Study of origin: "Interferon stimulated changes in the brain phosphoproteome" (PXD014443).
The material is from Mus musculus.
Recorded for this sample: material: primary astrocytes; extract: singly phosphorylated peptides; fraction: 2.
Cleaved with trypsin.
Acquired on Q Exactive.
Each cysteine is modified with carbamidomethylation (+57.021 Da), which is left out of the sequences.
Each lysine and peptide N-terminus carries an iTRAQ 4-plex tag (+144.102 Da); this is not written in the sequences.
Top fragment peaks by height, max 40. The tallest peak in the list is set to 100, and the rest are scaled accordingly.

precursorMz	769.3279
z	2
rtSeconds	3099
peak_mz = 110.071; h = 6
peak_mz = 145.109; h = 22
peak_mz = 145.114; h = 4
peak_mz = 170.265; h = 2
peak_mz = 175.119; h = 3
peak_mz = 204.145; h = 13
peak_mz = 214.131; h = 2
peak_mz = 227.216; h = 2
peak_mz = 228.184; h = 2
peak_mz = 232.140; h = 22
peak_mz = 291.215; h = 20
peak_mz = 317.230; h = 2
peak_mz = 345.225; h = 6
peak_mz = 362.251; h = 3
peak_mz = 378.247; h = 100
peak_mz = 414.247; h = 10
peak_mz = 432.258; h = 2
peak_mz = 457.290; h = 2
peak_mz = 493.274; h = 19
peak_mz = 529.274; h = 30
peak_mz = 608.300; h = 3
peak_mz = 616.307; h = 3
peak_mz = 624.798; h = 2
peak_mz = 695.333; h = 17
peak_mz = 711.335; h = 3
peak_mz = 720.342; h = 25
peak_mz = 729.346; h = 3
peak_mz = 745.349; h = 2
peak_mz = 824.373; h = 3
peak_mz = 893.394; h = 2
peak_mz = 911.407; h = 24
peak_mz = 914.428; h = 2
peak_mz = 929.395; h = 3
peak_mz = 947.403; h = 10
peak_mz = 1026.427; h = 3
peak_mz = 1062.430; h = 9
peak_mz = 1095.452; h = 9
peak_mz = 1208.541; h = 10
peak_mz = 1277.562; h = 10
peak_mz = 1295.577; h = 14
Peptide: SLS[Phospho]DSESDDSK, probability 98%
Mods: phosphorylation on S3; Monoisotopic mass: 1536.6436 Da; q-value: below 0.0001
Marked peaks: 378.247 [y2], 529.274 [b4-H3PO4], 720.342 [parent-H3PO4++], 911.407 [y7], 145.109 [tag ion], 232.140 [b1], 291.215 [y1], 493.274 [y3], 695.333 [y5], 204.145 [a1], 947.403 [b8-H3PO4], 1208.541 [y10-H3PO4], 414.247 [b3-H3PO4], 1095.452 [y9-H3PO4], 1062.430 [b9-H3PO4], 345.225 [b2], 1026.427 [y8], 608.300 [y4], 616.307 [b5-H3PO4], 824.373 [y6], 745.349 [b6-H3PO4], 893.394 [y7-H2O], 317.230 [a2]